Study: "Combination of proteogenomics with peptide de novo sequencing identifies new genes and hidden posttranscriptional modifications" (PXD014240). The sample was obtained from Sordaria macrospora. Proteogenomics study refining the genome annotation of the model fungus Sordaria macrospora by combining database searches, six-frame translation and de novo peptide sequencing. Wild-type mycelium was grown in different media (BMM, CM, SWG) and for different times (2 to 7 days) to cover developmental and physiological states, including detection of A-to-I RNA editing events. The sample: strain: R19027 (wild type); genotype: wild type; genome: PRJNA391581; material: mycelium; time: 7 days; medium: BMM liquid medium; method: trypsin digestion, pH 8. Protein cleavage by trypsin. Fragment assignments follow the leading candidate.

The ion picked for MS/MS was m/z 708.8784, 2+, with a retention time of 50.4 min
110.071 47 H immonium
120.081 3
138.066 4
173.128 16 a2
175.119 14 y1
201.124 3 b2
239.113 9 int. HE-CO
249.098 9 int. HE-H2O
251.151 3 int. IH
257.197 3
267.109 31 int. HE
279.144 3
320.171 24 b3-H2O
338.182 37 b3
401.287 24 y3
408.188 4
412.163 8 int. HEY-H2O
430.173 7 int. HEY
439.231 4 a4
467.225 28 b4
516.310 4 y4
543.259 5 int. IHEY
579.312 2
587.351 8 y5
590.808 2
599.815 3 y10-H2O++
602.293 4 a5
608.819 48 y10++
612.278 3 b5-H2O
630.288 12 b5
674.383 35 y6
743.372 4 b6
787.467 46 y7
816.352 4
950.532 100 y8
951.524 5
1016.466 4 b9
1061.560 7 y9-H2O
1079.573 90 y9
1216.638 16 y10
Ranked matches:
1. SIHEYLSADLLR, probability 99%
Mods: none | Molecular formula: C63H101N17O20 | Error: +1.0 ppm | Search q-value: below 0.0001 | Peptide ends: one end was not made by the enzyme